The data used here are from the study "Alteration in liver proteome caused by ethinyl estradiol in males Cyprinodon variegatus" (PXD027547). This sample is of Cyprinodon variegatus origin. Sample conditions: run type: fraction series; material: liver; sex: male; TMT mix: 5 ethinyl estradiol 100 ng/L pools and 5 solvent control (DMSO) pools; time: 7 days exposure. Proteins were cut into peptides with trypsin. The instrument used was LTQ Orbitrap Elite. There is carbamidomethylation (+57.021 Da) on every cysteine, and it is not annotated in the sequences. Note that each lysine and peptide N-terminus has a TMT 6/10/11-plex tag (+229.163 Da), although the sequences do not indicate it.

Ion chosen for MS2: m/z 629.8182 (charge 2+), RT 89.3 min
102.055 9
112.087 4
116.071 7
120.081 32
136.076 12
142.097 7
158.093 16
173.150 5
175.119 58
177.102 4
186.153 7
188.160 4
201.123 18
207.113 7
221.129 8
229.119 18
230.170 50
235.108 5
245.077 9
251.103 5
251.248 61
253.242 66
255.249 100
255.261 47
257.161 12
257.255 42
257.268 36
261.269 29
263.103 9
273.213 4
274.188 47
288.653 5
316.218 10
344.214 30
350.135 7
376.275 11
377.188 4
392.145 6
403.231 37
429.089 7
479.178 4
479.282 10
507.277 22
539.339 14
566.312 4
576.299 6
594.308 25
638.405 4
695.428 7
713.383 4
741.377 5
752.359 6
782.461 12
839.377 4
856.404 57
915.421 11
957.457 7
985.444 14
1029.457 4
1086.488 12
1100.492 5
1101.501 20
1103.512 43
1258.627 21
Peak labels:
  175.12 y(1)
  274.19 y(2)
  403.23 y(3)
  752.36 y(6)
  915.42 y(7)
  344.21 b(1)
  507.28 b(2)
  594.31 b(3)
  741.38 b(4)
  856.40 b(5)
  985.44 b(6)
  158.09 y(1)-NH3
  257.16 y(2)-NH3
  576.30 b(3)-H2O
  839.38 b(5)-NH3
  316.22 a(1)
  479.28 a(2)
  566.31 a(3)
  713.38 a(4)
  957.46 a(6)
  1258.63 precursor
  350.14 int SFD
  392.15 int FDE
  479.18 int SFDE
  102.06 imm. E
  112.09 imm. R-NH3
  120.08 imm. F
  136.08 imm. Y
  230.17 intact tag
Ranking: {"NYSFDEVR": "very strong"}
Mods: only the fixed ones
Error: +2.1 ppm
Cleavages seen: 7 of 7
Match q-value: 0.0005
Protein match: Nicotinamide phosphoribosyltransferase (A0A3Q2C6D6)
Location: 469-476
Organism: Cyprinodon variegatus
Measured neutral mass: 1257.622 Da